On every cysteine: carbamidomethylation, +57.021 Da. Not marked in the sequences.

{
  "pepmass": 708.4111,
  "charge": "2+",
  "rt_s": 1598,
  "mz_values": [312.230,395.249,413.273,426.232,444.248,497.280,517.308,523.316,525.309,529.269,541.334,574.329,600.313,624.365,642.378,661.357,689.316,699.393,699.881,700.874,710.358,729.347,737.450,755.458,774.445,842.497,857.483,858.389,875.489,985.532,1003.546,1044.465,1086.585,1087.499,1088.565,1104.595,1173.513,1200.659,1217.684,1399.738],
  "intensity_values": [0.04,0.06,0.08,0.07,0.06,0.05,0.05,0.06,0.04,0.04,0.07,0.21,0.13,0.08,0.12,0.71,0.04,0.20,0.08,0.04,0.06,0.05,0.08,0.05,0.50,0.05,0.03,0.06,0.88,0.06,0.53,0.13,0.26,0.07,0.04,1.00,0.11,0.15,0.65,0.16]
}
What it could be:
1. VVITQTISGTGALR, 0.99
Modifications: none
Molecular formula: C61H110N18O20
Theoretical neutral mass: 1414.8144 Da
Mass error: -4.8 ppm
Bonds covered: 8 of 13
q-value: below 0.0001
Residues whose order the peaks leave open: T10-R14
Ion assignments: 312.23 [b3], 413.27 [b4], 517.31 [y5], 523.32 [b5-H2O], 541.33 [b5], 574.33 [y6], 624.37 [b6-H2O], 642.38 [b6], 661.36 [y7], 737.45 [b7-H2O], 755.46 [b7], 774.45 [y8], 842.50 [b8], 857.48 [y9-H2O], 875.49 [y9], 985.53 [y10-H2O], 1003.55 [y10], 1086.59 [y11-H2O], 1104.60 [y11], 1200.66 [y12-NH3], 1217.68 [y12]

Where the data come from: Derived from Periconia digitata. Experimental condition: strain: Y3 (CNCM I-4278); material: mycelium. For digestion, trypsin was used. The mass spectrometer was timsTOF Pro.